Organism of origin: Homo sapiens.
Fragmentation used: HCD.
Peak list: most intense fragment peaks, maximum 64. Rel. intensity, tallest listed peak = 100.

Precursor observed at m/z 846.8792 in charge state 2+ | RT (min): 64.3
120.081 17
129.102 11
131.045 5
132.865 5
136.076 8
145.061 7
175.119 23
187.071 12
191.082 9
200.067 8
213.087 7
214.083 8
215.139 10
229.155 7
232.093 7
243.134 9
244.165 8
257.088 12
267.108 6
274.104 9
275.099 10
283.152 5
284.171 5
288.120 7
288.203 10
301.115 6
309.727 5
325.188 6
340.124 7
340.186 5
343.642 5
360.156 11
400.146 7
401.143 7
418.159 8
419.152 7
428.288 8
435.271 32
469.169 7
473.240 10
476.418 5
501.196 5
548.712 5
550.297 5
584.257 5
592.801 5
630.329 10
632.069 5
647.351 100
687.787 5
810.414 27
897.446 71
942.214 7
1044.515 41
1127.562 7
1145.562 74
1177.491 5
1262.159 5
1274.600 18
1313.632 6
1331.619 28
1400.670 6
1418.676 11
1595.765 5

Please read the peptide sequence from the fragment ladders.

Neutral mass 1691.744 Da (precursor m/z 846.8792, 2+).

y series, read from the C-terminus, beginning at water plus a proton (19.018):
y1 175.119: +156.101 = R
y2 288.203: +113.084 = L/I
y3 435.271: +147.068 = F
y4 550.297: +115.026 = D
y5 647.351: +97.054 = P
y6 810.414: +163.063 = Y
y7 897.446: +87.032 = S
y8 1044.515: +147.069 = F
y9 1145.562: +101.047 = T
y10 1274.600: +129.038 = E
y11 1331.619: +57.019 = G
Between the last y ion and the whole peptide (MH+): 361.13 = a stretch that the mass alone does not identify

b ladder as read from the N-terminus, with a proton (1.007) as the base:
b1 131.045: +130.038 = S with the terminal +43.01
b3 275.099: +144.054 = a gap that may be G + S (this step gives no order)
b5 419.152: +144.053 = a gap that may be G + S (this step gives no order)

Across the two ladders, b 275.099 to the complement of y 1331.619: 87.04 = S

So far the sequence reads (carb)-S<gap 144.054>SGETFSYPDFLR, with masses in place of the unread parts. L stands for leucine or isoleucine, which have the same mass.

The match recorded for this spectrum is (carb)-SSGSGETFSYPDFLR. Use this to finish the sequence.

144.054 Da is SG, whose residues add up to 144.053.
The whole peptide comes to 1691.743 Da, against 1691.744 measured.

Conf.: 99%
Ions assigned:
- 647.351: y5
- 1145.562: y9
- 897.446: y7
- 1044.515: y8
- 435.271: y3
- 1331.619: y11
- 810.414: y6
- 175.119: y1
- 1274.600: y10
- 120.081: imm F
- 187.071: int GE
- 257.088: b3-18
- 360.156: int PDF
- 275.099: b3
- 630.329: y5-17
- 288.203: y2
- 473.240: int PDFL
- 274.104: int SGE
- 200.067: b2-18
- 214.083: int SGS-18
- 136.076: imm Y
- 232.093: int SGS
- 145.061: int SG
- 288.120: int GET
- 419.152: b5
- 213.087: int PD
- 401.143: b5-18
- 550.297: y4
- 131.045: b1